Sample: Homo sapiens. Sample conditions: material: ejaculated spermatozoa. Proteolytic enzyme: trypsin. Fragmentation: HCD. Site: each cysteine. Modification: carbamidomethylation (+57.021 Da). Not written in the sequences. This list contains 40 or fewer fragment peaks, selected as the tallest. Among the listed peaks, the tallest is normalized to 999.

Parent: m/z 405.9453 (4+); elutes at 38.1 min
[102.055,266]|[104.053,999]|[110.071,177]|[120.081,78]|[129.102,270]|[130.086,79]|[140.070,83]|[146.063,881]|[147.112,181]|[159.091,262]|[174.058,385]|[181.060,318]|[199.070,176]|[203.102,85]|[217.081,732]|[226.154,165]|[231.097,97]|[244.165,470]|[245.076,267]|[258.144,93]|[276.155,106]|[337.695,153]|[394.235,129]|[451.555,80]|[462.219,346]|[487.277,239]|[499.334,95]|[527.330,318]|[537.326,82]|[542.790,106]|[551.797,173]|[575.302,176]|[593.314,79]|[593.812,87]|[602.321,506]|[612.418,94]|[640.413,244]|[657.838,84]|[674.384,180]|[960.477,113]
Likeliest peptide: (ac)-MDETEWIHRHPK (near certain, 99%)
Chemical formula: C71H105N21O21S | Backbone bonds with an ion: 9 of 11 | Protein's organism: Homo sapiens | Order taken from the database: D2-E3, R9-H10
Peak labels:
102.055  imm(E)
104.053  imm(M)
110.071  imm(H)
129.102  y(1)-H2O
130.086  y(1)-NH3
146.063  a(1)
147.112  y(1)
159.091  imm(W)
174.058  b(1)
203.102  int. ET-CO
217.081  int. DE-CO
226.154  y(2)-H2O
231.097  int. ET
244.165  y(2)
245.076  int. DE
337.695  y(5)(2+)
394.235  y(6)(2+)
487.277  y(7)(2+)
537.326  y(4)
542.790  y(8)-H2O(2+)
551.797  y(8)(2+)
593.314  y(9)-H2O(2+)
593.812  y(9)-NH3(2+)
602.321  y(9)(2+)
657.838  y(10)-H2O(2+)
674.384  y(5)